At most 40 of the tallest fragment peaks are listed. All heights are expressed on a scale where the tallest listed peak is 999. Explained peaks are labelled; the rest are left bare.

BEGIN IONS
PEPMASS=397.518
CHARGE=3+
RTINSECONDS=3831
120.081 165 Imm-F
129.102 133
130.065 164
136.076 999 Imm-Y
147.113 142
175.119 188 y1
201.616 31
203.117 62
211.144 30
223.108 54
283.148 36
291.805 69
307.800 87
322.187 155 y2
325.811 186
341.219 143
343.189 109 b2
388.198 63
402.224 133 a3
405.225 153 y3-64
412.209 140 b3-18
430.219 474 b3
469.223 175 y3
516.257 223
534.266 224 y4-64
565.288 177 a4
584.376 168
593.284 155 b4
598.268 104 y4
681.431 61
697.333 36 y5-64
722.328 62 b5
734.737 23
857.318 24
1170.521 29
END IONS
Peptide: RWSYEM(+15.99)FR
Estimated confidence: very high
Other possibilities: none
PTMs: oxidation on M6; Explained intensity: 67%; Taxon: Homo sapiens; Precursor neutral mass: 1189.532 Da

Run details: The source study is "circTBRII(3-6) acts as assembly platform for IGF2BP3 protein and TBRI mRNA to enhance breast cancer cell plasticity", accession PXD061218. The sample analysed here came from Homo sapiens. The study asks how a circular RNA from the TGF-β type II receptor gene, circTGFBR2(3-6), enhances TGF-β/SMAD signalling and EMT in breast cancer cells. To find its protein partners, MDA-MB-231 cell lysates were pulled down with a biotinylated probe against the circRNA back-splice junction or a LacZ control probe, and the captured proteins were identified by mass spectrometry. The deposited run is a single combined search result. Sample details: strain: MDA-MB-231; material: cell lysate; extract: RNA pull-down with biotinylated antisense probe, on-bead tryptic digest. The proteins underwent trypsin digestion. Acquired on Orbitrap Exploris 480 with HCD.